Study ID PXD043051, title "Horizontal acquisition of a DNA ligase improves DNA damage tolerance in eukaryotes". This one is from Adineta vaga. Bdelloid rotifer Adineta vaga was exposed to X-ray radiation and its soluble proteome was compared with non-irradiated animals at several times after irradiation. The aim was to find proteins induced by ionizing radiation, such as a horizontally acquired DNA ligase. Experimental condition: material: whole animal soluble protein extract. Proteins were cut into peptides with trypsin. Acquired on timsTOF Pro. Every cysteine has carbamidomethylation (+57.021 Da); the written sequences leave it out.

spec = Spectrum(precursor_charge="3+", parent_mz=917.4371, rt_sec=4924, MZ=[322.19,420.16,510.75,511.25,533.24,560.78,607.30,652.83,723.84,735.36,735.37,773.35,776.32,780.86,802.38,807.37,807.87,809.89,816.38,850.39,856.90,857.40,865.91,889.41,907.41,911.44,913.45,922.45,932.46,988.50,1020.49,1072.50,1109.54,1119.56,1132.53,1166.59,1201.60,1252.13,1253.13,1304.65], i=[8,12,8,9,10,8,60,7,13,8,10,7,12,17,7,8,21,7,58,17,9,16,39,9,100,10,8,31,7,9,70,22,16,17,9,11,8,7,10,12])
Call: SCTALNEIDKWQNAVLGN[Deamidated]QPGMFR (prob. 0.90) or SCTALNEIDKWQNAVLGNQ[Deamidated]PGMFR (prob. 0.05)
Elemental formula: C118H184N34O38S2
Mass error: -2.1 ppm
Backbone bonds with an ion: 16 of 23
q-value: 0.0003
Neutral mass: 2749.289 Da
Fragment annotation for the first candidate: y2 at 322.19, y5 at 607.30, y6 at 735.36, y7 at 850.39, y8 at 907.41, y9 at 1020.49, y9++ at 510.75, y10 at 1119.56, y12 at 1304.65, y12++ at 652.83, y14++ at 809.89, y19++ at 1109.54, y21++ at 1201.60, y22++ at 1252.13, b4 at 420.16, b5 at 533.24, b7 at 776.32, b8 at 889.41, b10 at 1132.53, b12++ at 723.84, b13++ at 780.86, b14++ at 816.38, b15++ at 865.91, b16++ at 922.45, b19++ at 1072.50, b14-H2O++ at 807.37, b14-NH3++ at 807.87, b15-H2O++ at 856.90, b15-NH3++ at 857.40, b16-H2O++ at 913.45, prec-H2O+++ at 911.44, y9++ 13C at 511.25